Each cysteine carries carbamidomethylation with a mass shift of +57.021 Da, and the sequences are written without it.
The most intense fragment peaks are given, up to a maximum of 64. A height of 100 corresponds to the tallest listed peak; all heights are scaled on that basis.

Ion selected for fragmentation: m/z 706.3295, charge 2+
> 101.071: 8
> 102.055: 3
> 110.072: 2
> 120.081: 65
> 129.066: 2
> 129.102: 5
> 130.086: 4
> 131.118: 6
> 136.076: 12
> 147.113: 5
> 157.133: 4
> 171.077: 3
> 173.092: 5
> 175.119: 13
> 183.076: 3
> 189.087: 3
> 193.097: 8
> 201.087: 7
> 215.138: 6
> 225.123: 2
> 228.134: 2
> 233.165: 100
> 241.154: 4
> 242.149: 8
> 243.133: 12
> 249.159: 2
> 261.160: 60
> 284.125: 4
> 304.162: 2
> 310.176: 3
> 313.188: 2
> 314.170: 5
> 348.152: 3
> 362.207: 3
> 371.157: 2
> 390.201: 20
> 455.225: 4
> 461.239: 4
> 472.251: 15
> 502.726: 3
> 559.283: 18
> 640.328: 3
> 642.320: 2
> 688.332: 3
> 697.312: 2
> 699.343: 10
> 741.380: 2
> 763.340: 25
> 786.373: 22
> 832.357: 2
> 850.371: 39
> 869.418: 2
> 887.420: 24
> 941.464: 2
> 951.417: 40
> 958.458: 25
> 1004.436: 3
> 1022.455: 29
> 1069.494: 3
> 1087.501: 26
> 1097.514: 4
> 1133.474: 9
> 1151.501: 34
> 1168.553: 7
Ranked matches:
* FLEATSGM(ox)SPAER (99%)
Mods: oxidation on M8
Molecular formula: C59H94N16O22S
Calculated monoisotopic mass: 1410.6449 Da
Cleavages seen: 9 of 12
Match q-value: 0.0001
Protein match: Ubiquitin carboxyl-terminal hydrolase (uchl1, Q7ZTI4)
Position in protein: 112-124
Order not fixed by the main ion series: F1-L2, G7-M8, P10-A11
Matched peaks: 102.055 imm E, 120.081 imm F, 171.077 internal-TS-H2O, 173.092 internal-AT, 175.119 y1, 183.076 internal-EA-H2O, 189.087 internal-TS, 201.087 internal-EA, 215.138 internal-LE-CO, 225.123 internal-LE-H2O, 233.165 a2, 243.133 internal-LE, 261.160 b2, 304.162 y2, 314.170 internal-LEA, 362.207 a3, 390.201 b3, 455.225 y4-NH3, 461.239 b4, 472.251 y4, 502.726 y10-H2O²⁺, 559.283 y5, 642.320 y6-CH4SO, 688.332 b7-H2O, 699.343 y7-CH4SO, 763.340 y7, 786.373 y8-CH4SO, 832.357 y8-H2O, 850.371 y8, 887.420 y9-CH4SO, 951.417 y9, 958.458 y10-CH4SO, 1004.436 y10-H2O, 1022.455 y10, 1087.501 y11-CH4SO, 1151.501 y11

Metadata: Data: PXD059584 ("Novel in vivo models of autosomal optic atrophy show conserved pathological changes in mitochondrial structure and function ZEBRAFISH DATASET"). Material from Danio rerio was analysed. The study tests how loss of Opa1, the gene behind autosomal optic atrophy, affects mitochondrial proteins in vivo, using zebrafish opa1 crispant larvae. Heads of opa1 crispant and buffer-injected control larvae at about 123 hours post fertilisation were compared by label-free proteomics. The sample: material: larval heads. Proteins were digested with trypsin. Note that the instrument was Q Exactive. These are deconvoluted peaks, so an ion of higher charge, the precursor included, can appear at its 1+ m/z.